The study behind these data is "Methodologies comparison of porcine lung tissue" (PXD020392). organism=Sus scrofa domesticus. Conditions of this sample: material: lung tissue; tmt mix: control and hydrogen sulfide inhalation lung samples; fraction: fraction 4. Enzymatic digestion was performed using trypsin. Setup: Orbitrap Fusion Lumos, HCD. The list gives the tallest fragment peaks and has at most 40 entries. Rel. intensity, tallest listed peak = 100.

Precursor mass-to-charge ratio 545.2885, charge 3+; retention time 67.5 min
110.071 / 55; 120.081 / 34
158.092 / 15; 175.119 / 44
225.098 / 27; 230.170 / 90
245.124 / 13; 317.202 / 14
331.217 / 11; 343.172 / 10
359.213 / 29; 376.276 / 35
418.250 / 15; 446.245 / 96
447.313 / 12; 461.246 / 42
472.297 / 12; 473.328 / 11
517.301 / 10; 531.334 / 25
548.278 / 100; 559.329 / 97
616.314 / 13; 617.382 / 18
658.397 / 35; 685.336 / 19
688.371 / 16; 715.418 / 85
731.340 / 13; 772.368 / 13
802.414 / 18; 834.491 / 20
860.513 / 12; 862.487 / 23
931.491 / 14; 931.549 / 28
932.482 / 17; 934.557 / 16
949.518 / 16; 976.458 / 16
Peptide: [TMT6plex]-SEIVGFSHSGAASR, probability 0.99
Modified residues: a TMT 6/10/11-plex tag on the N-terminus | Calculated monoisotopic mass: 1632.8423 Da | Error: +0.9 ppm | Bond coverage: 10 of 13 | Neutral mass: 1632.844 Da
Ions assigned: {"175.119": "y(1)", "461.246": "y(5)", "548.278": "y(6)", "685.336": "y(7)", "343.172": "y(7)^2+", "772.368": "y(8)", "976.458": "y(10)", "317.202": "b(1)", "446.245": "b(2)", "559.329": "b(3)", "658.397": "b(4)", "715.418": "b(5)", "862.487": "b(6)", "949.518": "b(7)", "158.092": "y(1)-NH3", "245.124": "y(2)-NH3", "418.250": "a(2)", "531.334": "a(3)", "834.491": "a(6)", "225.098": "SH internal", "110.071": "imm. H", "120.081": "imm. F", "230.170": "whole tag"}